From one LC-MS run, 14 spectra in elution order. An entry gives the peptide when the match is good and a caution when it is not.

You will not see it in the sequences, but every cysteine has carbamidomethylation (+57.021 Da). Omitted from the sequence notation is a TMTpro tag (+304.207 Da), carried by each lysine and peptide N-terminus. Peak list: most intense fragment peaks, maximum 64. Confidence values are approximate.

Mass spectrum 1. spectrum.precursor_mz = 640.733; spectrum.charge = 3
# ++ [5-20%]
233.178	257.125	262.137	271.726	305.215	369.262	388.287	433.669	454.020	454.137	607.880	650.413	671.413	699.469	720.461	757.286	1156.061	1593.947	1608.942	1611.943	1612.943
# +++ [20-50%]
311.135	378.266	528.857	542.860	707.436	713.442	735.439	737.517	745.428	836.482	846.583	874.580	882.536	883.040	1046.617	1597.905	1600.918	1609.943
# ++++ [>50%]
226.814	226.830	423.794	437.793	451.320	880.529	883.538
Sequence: KHPIEGAQK
Estimated confidence: 99%
Formula: C68[13C]21H149N17[15N]6O22
Monoisotopic mass: 1919.1774 Da
Intensity explained: 36%
From protein: HD-GYP domain-containing protein (Bd1817, Q6MM30)
Residues whose order the peaks leave open: P3-I4
Marked peaks:
  257.125 internal GAQ
  305.215 cleaved tag
  369.262 b1++
  437.793 b2++
  451.320 y1
  542.860 b4++
  650.413 y3
  671.413 b7++
  707.436 y4
  735.439 b8++
  737.517 b1
  836.482 y5
  846.583 a2
  874.580 b2
  1046.617 y7

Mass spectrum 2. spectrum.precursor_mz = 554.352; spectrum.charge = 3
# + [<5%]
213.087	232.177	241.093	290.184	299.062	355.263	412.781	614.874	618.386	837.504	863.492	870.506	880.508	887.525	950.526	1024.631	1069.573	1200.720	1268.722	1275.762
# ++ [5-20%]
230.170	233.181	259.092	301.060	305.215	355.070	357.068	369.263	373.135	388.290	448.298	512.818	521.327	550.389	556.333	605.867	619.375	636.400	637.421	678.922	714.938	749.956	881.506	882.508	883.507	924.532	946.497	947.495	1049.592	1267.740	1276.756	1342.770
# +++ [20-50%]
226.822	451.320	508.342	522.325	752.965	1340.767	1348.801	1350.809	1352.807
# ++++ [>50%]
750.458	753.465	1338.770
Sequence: KSAESVK
Estimated confidence: 90%
Formula: C55[13C]21H132N12[15N]6O21
Monoisotopic mass: 1660.0341 Da
Intensity explained: 14%
From protein: Putative lactoylglutathione lyase (Bd0456, Q6MQL0)
Residues whose order the peaks leave open: none
Marked peaks:
  305.215 cleaved tag
  369.263 b1++
  412.781 b2++
  448.298 b3++
  451.320 y1
  512.818 b4++
  550.389 y2
  556.333 b5++
  605.867 b6++
  637.421 y3
  837.504 y5
  924.532 y6
  1024.631 b4

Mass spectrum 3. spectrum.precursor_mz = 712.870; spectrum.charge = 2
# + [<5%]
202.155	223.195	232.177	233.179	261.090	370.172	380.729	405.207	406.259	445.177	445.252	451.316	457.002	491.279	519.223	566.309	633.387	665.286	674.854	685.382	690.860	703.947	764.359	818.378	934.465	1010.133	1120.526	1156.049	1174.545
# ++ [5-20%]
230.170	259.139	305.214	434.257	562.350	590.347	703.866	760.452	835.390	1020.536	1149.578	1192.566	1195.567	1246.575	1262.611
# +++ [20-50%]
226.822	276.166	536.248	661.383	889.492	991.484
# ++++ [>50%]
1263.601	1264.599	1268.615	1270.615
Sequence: EGVAVEMETR
Estimated confidence: 99%
Formula: C53[13C]7H102N14[15N]2O21S
Monoisotopic mass: 1423.7302 Da
Intensity explained: 38%
From protein: TolB protein (Bd0632, Q6MQ52)
Residues whose order the peaks leave open: T9-R10
Marked peaks:
  259.139 y2-NH3
  276.166 y2
  305.214 cleaved tag
  405.207 y3
  406.259 a1
  434.257 b1
  491.279 b2
  519.223 y4-NH3
  536.248 y4
  562.350 a3
  590.347 b3
  633.387 a4
  661.383 b4
  665.286 y5
  703.866 precursor-H2O++
  760.452 b5
  764.359 y6
  818.378 y7-NH3
  835.390 y7
  889.492 b6
  934.465 y8
  991.484 y9
  1020.536 b7
  1149.578 b8

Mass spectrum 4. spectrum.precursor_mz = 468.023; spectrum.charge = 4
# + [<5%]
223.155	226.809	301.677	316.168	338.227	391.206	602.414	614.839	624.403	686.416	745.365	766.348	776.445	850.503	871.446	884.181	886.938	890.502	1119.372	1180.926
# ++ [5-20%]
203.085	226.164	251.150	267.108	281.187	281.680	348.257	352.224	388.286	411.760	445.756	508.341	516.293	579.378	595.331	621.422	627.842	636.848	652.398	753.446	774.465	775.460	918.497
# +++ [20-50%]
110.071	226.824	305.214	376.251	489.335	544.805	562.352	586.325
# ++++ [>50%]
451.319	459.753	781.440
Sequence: ALYEHLGTTQK
Estimated confidence: 99%
Formula: C72[13C]14H139N17[15N]4O24
Monoisotopic mass: 1868.0653 Da
Intensity explained: 75%
From protein: Serine aminopeptidase S33 domain-containing protein (Bd3128, Q6MIM6)
Residues whose order the peaks leave open: none
Marked peaks:
  110.071 imm. H
  223.155 internal HL-CO
  226.164 y1++
  251.150 internal HL
  267.108 internal EH
  281.680 y2-NH3++
  305.214 cleaved tag
  348.257 a1
  376.251 b1
  451.319 y1
  459.753 b5++
  489.335 b2
  516.293 b6++
  544.805 b7++
  562.352 y2-NH3
  579.378 y2
  586.325 b8-H2O++
  595.331 b8++
  624.403 a3
  636.848 b9-H2O++
  652.398 b3
  753.446 a4
  781.440 b4
  890.502 a5
  918.497 b5

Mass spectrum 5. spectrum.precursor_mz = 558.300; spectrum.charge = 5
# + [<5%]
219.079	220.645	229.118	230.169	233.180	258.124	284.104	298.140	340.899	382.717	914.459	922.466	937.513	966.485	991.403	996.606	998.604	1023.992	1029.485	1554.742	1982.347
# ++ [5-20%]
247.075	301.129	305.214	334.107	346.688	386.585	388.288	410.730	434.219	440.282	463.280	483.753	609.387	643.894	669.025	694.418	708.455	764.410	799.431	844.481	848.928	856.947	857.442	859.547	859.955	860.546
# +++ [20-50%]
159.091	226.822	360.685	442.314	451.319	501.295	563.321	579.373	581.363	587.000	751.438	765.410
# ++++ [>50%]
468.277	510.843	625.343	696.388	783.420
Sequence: YLDSMDAWNTEHHKK
Estimated confidence: 99%
Formula: C106[13C]21H194N26[15N]6O35S
Monoisotopic mass: 2786.4632 Da
Intensity explained: 77%
From protein: Oligoribonuclease (Bd1346, Q6MNB4)
Residues whose order the peaks leave open: none
Marked peaks:
  159.091 imm. W
  219.079 internal SM
  229.118 internal LD
  247.075 internal MD
  258.124 internal AW
  301.129 internal WN
  305.214 cleaved tag
  334.107 internal DSM
  340.899 y3+++
  386.585 y4+++
  440.282 a1
  442.314 y2++
  451.319 y1
  463.280 y6+++
  468.277 b1
  501.295 y7+++
  510.843 y3++
  563.321 y8+++
  579.373 y4++
  581.363 b2
  587.000 y9+++
  625.343 y10+++
  643.894 y5++
  669.025 y11+++
  694.418 y6++
  696.388 b3
  751.438 y7++
  765.410 b4-H2O
  783.420 b4
  844.481 y8++
  914.459 b5
  937.513 y10++
  1029.485 b6

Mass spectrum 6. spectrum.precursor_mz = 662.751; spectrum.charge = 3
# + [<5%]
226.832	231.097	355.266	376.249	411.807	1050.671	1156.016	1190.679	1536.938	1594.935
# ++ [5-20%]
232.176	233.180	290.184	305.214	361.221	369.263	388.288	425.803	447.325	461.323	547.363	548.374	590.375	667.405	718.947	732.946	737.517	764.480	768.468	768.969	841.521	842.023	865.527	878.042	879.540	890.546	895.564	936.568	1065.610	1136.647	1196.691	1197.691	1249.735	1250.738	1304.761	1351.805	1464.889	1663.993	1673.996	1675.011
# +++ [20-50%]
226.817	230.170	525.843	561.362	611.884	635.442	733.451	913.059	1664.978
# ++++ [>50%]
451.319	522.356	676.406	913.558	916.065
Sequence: KLAEATELAK
Estimated confidence: 99%
Formula: C71[13C]21H159N15[15N]6O25
Monoisotopic mass: 1985.2343 Da
Intensity explained: 51%
From protein: ATP-dependent Clp protease subunit (clpA, Q6MNG8)
Residues whose order the peaks leave open: none
Marked peaks:
  231.097 internal TE
  305.214 cleaved tag
  369.263 b1++
  425.803 b2++
  451.319 y1
  461.323 b3++
  522.356 y2
  525.843 b4++
  561.362 b5++
  611.884 b6++
  635.442 y3
  667.405 b7-H2O++
  676.406 b7++
  732.946 b8++
  733.451 b8++ M+1
  737.517 b1
  764.480 y4
  768.468 b9++
  768.969 b9++ M+1
  865.527 y5
  936.568 y6
  1050.671 b4
  1065.610 y7
  1136.647 y8
  1249.735 y9
  1250.738 y9 M+1
  1351.805 b7
  1464.889 b8

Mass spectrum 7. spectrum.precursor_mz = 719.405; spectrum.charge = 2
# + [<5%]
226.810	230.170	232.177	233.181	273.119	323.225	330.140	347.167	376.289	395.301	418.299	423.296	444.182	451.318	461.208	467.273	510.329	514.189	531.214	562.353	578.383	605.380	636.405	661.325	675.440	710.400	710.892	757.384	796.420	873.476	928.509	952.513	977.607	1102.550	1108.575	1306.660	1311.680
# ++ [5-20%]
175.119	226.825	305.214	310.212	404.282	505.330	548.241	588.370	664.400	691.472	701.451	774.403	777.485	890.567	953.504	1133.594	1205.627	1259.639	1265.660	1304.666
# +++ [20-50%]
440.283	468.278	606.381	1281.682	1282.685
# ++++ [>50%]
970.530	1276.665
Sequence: YPVLLSNGDR
Estimated confidence: 99%
Formula: C58[13C]7H105N15[15N]2O19
Monoisotopic mass: 1436.7948 Da
Intensity explained: 45%
From protein: Aminopeptidase N (pepN, Q6MK88)
Residues whose order the peaks leave open: G8-D9
Marked peaks:
  175.119 y1
  273.119 y2-NH3
  305.214 cleaved tag
  310.212 internal PVL
  330.140 y3-NH3
  347.167 y3
  423.296 internal PVLL
  440.283 a1
  444.182 y4-NH3
  461.208 y4
  468.278 b1
  510.329 internal PVLLS
  531.214 y5-NH3
  548.241 y5
  636.405 a3
  661.325 y6
  664.400 b3
  710.400 precursor-H2O++
  710.892 precursor-NH3++
  757.384 y7-NH3
  774.403 y7
  777.485 b4
  873.476 y8
  890.567 b5
  952.513 y9-H2O
  953.504 y9-NH3
  970.530 y9
  977.607 b6

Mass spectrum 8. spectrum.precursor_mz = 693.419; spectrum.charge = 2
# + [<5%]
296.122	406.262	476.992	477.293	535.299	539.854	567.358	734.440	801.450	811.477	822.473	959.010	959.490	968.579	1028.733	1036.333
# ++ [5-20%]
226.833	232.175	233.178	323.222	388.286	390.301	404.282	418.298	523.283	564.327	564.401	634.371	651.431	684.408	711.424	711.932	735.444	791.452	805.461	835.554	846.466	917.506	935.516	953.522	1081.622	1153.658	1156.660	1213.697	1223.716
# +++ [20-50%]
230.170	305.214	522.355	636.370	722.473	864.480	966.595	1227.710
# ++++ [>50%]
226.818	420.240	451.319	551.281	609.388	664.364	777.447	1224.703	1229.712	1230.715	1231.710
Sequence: DMILSAK
Estimated confidence: 65%
Other possibilities: DMIISAK (35%)
Mass alone cannot separate the I and L versions.
Marked peaks for the first candidate:
  305.214 cleaved tag
  420.240 b1
  451.319 y1
  522.355 y2
  523.283 a2
  551.281 b2
  609.388 y3
  636.370 a3
  664.364 b3
  684.408 precursor-H2O++
  722.473 y4
  777.447 b4
  835.554 y5
  846.466 b5-H2O
  864.480 b5
  917.506 b6-H2O
  935.516 b6
  966.595 y6

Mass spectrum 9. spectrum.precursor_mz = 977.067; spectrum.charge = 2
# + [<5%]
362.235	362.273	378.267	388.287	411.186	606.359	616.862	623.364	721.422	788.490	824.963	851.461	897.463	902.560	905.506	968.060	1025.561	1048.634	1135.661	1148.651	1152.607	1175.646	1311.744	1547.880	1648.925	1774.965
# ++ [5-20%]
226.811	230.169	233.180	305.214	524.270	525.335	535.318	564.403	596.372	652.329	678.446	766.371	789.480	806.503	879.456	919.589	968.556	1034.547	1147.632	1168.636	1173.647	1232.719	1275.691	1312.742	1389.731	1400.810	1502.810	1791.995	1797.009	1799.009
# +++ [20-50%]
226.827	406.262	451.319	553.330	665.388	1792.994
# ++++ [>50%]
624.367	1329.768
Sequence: TFAPPSEIQNLK
Estimated confidence: 99%
Formula: C77[13C]14H147N17[15N]4O25
Monoisotopic mass: 1952.1228 Da
Intensity explained: 76%
From protein: Hypothetical abductin-like protein (Bd0834, Q6MPL5)
Residues whose order the peaks leave open: none
Marked peaks:
  305.214 cleaved tag
  378.267 a1
  406.262 b1
  411.186 internal PPSE
  451.319 y1
  524.270 internal PPSEI
  525.335 a2
  535.318 b2-H2O
  553.330 b2
  564.403 y2
  596.372 a3
  606.359 b3-H2O
  616.862 y8++
  624.367 b3
  652.329 internal PPSEIQ
  665.388 y9++
  678.446 y3
  721.422 b4
  788.490 y4-H2O
  789.480 y4-NH3
  806.503 y4
  902.560 y5-NH3
  905.506 b6
  919.589 y5
  968.060 precursor-H2O++
  968.556 precursor-NH3++
  1034.547 b7
  1048.634 y6
  1135.661 y7
  1147.632 b8
  1232.719 y8
  1275.691 b9
  1312.742 y9-NH3
  1329.768 y9
  1389.731 b10
  1400.810 y10
  1502.810 b11
  1547.880 y11

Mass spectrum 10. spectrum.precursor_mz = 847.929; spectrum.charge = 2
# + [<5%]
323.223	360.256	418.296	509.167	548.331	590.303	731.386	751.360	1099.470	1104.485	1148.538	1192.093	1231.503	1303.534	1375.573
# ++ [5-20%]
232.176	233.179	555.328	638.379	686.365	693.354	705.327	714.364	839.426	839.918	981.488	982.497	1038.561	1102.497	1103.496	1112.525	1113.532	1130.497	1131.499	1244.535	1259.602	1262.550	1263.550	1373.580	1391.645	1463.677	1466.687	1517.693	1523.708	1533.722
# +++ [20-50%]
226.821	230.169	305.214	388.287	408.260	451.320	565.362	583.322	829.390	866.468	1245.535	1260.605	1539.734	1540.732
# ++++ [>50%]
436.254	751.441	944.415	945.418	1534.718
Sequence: MFMDDWNK
Estimated confidence: 99%
Formula: C64[13C]14H117N13[15N]4O20S2
Monoisotopic mass: 1693.8453 Da
Intensity explained: 47%
From protein: Probable transaldolase (tal, Q6MRM6)
Residues whose order the peaks leave open: none
Marked peaks:
  305.214 cleaved tag
  408.260 a1
  436.254 b1
  451.320 y1
  509.167 internal FMDD
  548.331 y2-NH3
  555.328 a2
  565.362 y2
  583.322 b2
  686.365 a3
  714.364 b3
  751.441 y3
  829.390 b4
  866.468 y4
  944.415 b5
  981.488 y5
  982.497 y5 M+1
  1102.497 a6
  1103.496 a6 M+1
  1112.525 y6
  1113.532 y6 M+1
  1130.497 b6
  1244.535 b7
  1259.602 y7

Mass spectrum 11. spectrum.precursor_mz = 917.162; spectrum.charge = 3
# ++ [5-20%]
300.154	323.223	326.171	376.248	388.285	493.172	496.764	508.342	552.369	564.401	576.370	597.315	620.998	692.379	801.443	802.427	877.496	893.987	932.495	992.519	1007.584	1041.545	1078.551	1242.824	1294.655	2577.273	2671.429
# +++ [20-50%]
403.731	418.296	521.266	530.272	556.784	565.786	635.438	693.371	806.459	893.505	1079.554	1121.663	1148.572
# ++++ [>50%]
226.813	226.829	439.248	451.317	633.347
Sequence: TSAELADSSFIAMPFNQALK
Estimated confidence: 90%
Formula: C111[13C]14H199N25[15N]4O37S
Monoisotopic mass: 2748.4653 Da
Intensity explained: 28%
From protein: EcxA zinc-binding domain-containing protein (Bd3137, Q6MIL8)
Residues whose order the peaks leave open: T1-E4, S9-M13, P14-Q17
Marked peaks:
  300.154 internal LAD
  451.317 y1
  564.401 y2
  635.438 y3
  693.371 b4
  806.459 b5
  877.496 b6
  992.519 b7
  1007.584 y6-NH3
  1079.554 b8
  1121.663 y7
  1148.572 b9-H2O

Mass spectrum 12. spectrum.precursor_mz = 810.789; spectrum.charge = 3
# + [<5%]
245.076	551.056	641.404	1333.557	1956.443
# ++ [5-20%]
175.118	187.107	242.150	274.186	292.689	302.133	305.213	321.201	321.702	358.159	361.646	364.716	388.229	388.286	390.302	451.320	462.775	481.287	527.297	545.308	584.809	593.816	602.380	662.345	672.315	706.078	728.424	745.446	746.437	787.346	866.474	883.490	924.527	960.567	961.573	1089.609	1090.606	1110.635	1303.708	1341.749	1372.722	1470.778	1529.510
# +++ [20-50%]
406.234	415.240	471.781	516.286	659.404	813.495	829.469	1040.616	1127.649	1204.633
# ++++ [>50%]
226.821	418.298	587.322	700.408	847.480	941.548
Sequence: LPSGSTLEDVSVQLLAQNVR
Estimated confidence: 99%
Formula: C99[13C]7H181N27[15N]2O35
Monoisotopic mass: 2429.3450 Da
Intensity explained: 66%
From protein: Uncharacterized protein (Bd2455, Q6MKE3)
Residues whose order the peaks leave open: P2-S3
Marked peaks:
  175.118 y1
  187.107 internal VS
  242.150 internal QL
  245.076 internal ED
  274.186 y2
  302.133 internal DVS
  305.213 cleaved tag
  358.159 internal LED
  388.229 y3
  390.302 a1
  418.298 b1
  516.286 y4
  587.322 y5
  602.380 b3
  659.404 b4
  700.408 y6
  728.424 b5-H2O
  746.437 b5
  813.495 y7
  829.469 b6-H2O
  847.480 b6
  924.527 y8-NH3
  941.548 y8
  960.567 b7
  961.573 b7 M+1
  1040.616 y9
  1089.609 b8
  1090.606 b8 M+1
  1110.635 y10-NH3
  1127.649 y10
  1204.633 b9
  1303.708 b10
  1341.749 y12
  1372.722 b11-H2O
  1470.778 y13

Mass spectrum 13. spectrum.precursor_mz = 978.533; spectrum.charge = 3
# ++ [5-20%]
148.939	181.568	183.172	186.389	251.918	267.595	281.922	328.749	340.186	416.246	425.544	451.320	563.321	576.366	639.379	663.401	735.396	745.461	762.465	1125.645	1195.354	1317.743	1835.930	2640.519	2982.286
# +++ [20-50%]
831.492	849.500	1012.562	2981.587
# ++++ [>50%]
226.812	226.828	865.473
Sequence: IASSVSYISQEFPLEIPEGMK
Estimated confidence: 99%
Formula: C121[13C]14H215N25[15N]4O40S
Monoisotopic mass: 2932.5753 Da
Intensity explained: 41%
From protein: VWFA domain-containing protein (Bd3132, Q6MIM2)
Residues whose order the peaks leave open: I1-S3, S9-F12, P13-I16, P17-E18, G19-M20
Marked peaks:
  340.186 internal PLE
  451.320 y1
  576.366 b3
  639.379 y3
  663.401 b4
  762.465 b5
  831.492 b6-H2O
  849.500 b6
  865.473 y5
  1012.562 b7
  1125.645 b8
  1317.743 y9

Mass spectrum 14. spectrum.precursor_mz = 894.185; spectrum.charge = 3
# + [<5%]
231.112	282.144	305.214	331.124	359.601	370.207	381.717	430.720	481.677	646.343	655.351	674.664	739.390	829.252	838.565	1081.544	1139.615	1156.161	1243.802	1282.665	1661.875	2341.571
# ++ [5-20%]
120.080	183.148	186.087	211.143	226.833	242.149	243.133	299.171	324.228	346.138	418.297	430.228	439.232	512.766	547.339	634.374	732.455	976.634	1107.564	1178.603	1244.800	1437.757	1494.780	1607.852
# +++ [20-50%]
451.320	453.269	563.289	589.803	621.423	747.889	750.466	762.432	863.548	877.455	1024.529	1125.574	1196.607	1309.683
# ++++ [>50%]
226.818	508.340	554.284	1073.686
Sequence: IESQDFTAIQGLPLIELGK
Estimated confidence: 99%
Formula: C110[13C]14H204N24[15N]4O36
Monoisotopic mass: 2679.5344 Da
Intensity explained: 65%
From protein: 7-methyl-GTP pyrophosphatase (Bd2448, Q6MKE8)
Residues whose order the peaks leave open: none
Marked peaks:
  120.080 imm. F
  183.148 internal LP-CO
  186.087 internal QG
  211.143 internal LP
  242.149 internal IQ
  243.133 internal IE
  299.171 internal IQG
  305.214 cleaved tag
  324.228 internal LPL
  331.124 internal SQD
  370.207 internal AIQG
  418.297 b1
  451.320 y1
  453.269 internal PLIE
  508.340 y2
  547.339 b2
  621.423 y3
  634.374 b3
  732.455 y4-H2O
  750.466 y4
  762.432 b4
  863.548 y5
  877.455 b5
  976.634 y6
  1024.529 b6
  1073.686 y7
  1107.564 b7-H2O
  1125.574 b7
  1178.603 b8-H2O
  1196.607 b8
  1243.802 y9
  1309.683 b9
  1437.757 b10
  1494.780 b11
  1607.852 b12

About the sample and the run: The material is from Bdellovibrio bacteriovorus HD100. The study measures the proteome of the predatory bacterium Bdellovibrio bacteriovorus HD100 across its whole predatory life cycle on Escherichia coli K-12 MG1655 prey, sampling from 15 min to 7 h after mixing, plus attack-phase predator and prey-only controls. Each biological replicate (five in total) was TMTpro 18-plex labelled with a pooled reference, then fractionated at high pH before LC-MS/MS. Conditions of this sample: strain: HD100 and K-12 MG1655; material: cell pellet; genotype: wild type; medium: Ca/HEPES buffer. Proteolytic enzyme: trypsin. Measured on Orbitrap Fusion Lumos.